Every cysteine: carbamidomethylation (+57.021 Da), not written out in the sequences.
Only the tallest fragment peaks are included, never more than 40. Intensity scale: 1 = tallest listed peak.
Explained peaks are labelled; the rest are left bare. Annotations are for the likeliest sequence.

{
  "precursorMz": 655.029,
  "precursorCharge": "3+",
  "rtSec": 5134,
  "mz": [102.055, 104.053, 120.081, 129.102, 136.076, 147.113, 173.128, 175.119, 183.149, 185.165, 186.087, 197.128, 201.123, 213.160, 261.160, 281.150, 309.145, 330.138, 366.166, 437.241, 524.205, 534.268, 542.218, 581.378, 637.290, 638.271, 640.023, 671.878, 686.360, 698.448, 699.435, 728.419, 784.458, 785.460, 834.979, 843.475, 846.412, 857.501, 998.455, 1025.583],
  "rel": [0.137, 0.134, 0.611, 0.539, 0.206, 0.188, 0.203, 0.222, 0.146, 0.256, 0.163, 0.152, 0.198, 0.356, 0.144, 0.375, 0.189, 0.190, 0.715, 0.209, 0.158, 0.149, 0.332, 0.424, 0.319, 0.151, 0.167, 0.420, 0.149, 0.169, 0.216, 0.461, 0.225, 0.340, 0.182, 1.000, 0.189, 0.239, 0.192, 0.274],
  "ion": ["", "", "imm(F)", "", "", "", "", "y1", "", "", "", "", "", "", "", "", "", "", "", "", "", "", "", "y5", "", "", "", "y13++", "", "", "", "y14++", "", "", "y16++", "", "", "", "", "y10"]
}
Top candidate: NT(-h2o)PNVIGFLGGSDKPVPLR
Certainty: 40%
Measured neutral mass: 1962.065 Da

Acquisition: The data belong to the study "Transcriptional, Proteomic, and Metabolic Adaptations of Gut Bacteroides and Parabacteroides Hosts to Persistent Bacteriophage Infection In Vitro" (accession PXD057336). Cleavage enzyme: trypsin. Run on Orbitrap Exploris 480, fragmented with HCD.